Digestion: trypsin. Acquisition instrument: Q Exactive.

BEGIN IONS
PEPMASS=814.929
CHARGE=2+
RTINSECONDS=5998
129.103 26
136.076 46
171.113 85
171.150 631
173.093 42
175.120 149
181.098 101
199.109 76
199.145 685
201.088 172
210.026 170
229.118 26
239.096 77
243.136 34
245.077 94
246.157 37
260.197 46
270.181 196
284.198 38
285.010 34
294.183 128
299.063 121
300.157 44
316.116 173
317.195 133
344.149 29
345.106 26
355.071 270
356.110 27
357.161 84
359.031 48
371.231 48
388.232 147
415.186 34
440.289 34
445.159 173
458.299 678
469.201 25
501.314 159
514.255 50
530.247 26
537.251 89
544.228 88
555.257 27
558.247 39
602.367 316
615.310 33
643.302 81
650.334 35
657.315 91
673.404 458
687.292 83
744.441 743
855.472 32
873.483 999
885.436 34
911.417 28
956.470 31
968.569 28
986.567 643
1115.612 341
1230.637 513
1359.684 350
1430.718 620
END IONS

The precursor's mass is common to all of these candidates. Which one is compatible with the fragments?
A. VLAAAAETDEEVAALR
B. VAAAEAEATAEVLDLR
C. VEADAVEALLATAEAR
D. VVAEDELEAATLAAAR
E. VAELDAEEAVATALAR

D, that is, VVAEDELEAATLAAAR. Matched b and y ions stand at 2 for A, 3 for B, 5 for C, 20 for D and 5 for E.

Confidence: very high, 99%
Matched peaks: 873.483 -> y9, 744.441 -> y8, 199.145 -> b2, 986.567 -> y10, 171.150 -> a2, 1430.718 -> y14, 1230.637 -> y12, 673.404 -> y7, 1359.684 -> y13, 1115.612 -> y11, 602.367 -> y6, 270.181 -> b3, 316.116 -> int(AED), 445.159 -> int(AEDE), 201.088 -> int(AE), 501.314 -> y5, 175.120 -> y1, 388.232 -> y4, 317.195 -> y3, 245.077 -> int(ED), 171.113 -> int(VA), 643.302 -> b6, 514.255 -> b5, 300.157 -> int(VAE), 173.093 -> int(AT), 246.157 -> y2, 415.186 -> int(VAED), 243.136 -> int(EL), 885.436 -> b8, 855.472 -> y9-18, 956.470 -> b9, 968.569 -> y10-18